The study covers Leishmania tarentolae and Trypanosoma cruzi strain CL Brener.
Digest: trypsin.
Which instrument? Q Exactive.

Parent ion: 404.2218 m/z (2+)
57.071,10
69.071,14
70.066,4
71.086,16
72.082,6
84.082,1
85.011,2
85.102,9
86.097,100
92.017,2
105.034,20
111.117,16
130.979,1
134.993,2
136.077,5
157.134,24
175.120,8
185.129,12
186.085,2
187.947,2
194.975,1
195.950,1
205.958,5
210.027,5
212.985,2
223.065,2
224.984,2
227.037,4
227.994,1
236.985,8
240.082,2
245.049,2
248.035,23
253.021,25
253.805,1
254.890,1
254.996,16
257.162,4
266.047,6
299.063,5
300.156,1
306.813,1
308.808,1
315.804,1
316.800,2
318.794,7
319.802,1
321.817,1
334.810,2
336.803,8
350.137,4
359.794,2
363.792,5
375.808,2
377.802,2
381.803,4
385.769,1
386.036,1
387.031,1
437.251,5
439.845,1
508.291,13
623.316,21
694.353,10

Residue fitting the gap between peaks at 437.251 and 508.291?
For a gap of 71.040, the match is alanine (A), with residue mass 71.037.

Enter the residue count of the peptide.
The peptide is 7 residues long.

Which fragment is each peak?
175.12 [y1] | 437.25 [y3] | 508.29 [y4] | 623.32 [y5] | 694.35 [y6] | 185.13 [b2] | 300.16 [b3] | 257.16 [y2-NH3] | 157.13 [a2] | 350.14 [int DAY] | 72.08 [immonium V] | 86.10 [immonium L/I] | 136.08 [immonium Y]

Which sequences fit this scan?
IADAYVR
Match confidence: very likely, 95%

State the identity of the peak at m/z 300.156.
m/z 300.156 is due to b3, that is, the first 3 residues (IAD), charge 1+.

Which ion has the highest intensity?
The ion immonium L/I gives the peak at m/z 86.097; it corresponds to the immonium ion of leucine or isoleucine.